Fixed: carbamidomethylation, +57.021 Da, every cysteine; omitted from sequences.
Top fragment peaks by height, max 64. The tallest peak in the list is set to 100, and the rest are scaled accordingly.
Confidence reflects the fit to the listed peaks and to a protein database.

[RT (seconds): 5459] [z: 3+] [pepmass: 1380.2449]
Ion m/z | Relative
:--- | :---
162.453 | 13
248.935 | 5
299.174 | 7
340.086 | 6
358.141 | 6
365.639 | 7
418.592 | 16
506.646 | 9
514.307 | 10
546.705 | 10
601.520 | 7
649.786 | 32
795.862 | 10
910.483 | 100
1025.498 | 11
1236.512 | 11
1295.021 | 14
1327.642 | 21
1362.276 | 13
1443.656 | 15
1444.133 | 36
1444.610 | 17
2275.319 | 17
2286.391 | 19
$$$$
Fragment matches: y4 = 514.31; y8 = 910.48; y9 = 1025.50; y12 = 1327.64; y24^2 = 1295.02; y27^2 = 1443.66; b3 = 358.14
Interpretation: NDQDTWDYTNPSLSGQDTDADGNWDSSQDPNANPNKR
How sure: weak, 60%
Close rivals: something else (weak, 40%)
Observed mass: 4137.713 Da

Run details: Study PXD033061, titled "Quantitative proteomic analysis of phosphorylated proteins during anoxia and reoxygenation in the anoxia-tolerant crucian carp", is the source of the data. Sampled organism(s): Carassius carassius. Conditions of this sample: material: brain; extract: phosphopeptides (TiO2 enrichment). Digested with trypsin. Tandem mass spectra were obtained on Q Exactive.